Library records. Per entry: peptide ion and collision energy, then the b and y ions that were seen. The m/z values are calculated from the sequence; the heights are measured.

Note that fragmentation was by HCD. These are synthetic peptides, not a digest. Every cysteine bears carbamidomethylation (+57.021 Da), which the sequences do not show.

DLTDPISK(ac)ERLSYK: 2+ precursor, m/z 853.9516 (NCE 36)
147.113/38 (y1)|229.118/61 (b2)|310.176/8 (y2)|330.166/10 (b3)|526.790/10 (y8²⁺)|542.246/8 (b5)|583.332/3 (y9²⁺)|631.859/53 (y10²⁺)|666.393/14 (y5)|689.372/6 (y11²⁺)|
739.896/2 (y12²⁺)|795.436/13 (y6)|965.541/17 (y7)|1052.573/95 (y8)|1165.658/26 (y9)|1262.710/100 (y10)|1377.737/13 (y11)|1478.785/7 (y12)

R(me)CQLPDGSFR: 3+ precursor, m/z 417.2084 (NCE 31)
175.119/9 (y1)|230.110/12 (b3²⁺)|322.187/3 (y2)|331.155/22 (b2)|339.664/19 (y6²⁺)|409.219/3 (y3)|459.213/100 (b3)|466.241/63 (y4)|572.297/25 (b4)|581.268/39 (y5)|
678.321/78 (y6)

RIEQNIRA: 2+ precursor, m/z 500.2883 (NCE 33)
399.235/40 (b3)|455.764/60 (b7²⁺)|527.294/40 (b4)|601.342/40 (y5)|641.337/100 (b5)|730.384/60 (y6)|754.421/40 (b6)|843.468/40 (y7)

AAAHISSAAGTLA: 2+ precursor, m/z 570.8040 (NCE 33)
143.081/10 (b2)|203.139/100 (y2)|214.119/5 (b3)|304.187/5 (y3)|351.178/48 (b4)|355.185/18 (b8²⁺)|390.704/25 (b9²⁺)|419.214/20 (b10²⁺)|432.245/5 (y5)|464.262/63 (b5)|
469.738/23 (b11²⁺)|503.282/62 (y6)|526.280/2 (b12²⁺)|551.294/25 (b6)|638.326/27 (b7)|709.363/92 (b8)|780.400/78 (b9)|837.421/85 (b10)|938.469/88 (b11)|1051.553/3 (b12)

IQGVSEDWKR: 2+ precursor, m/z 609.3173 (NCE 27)
175.119/8 (y1)|242.150/43 (b2)|299.171/16 (b3)|303.214/2 (y2)|398.240/6 (b4)|410.701/2 (y6²⁺)|488.746/13 (y8²⁺)|489.293/6 (y3)|552.775/30 (y9²⁺)|604.320/5 (y4)|
729.341/1 (b7)|733.363/6 (y5)|820.395/38 (y6)|919.463/8 (y7)|976.485/100 (y8)|1104.543/4 (y9)

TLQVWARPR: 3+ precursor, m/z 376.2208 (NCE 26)
175.119/2 (y1)|215.139/5 (b2)|250.159/1 (y4²⁺)|272.172/3 (y2)|343.198/7 (b3)|392.732/19 (y6²⁺)|456.762/100 (y7²⁺)|499.310/2 (y4)|513.304/23 (y8²⁺)|685.389/6 (y5)|
784.458/1 (y6)

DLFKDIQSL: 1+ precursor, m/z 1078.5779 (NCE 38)
132.102/3 (y1)|229.118/79 (b2)|376.187/13 (b3)|504.282/24 (b4)|619.309/100 (b5)|703.398/6 (y6)|732.393/13 (b6)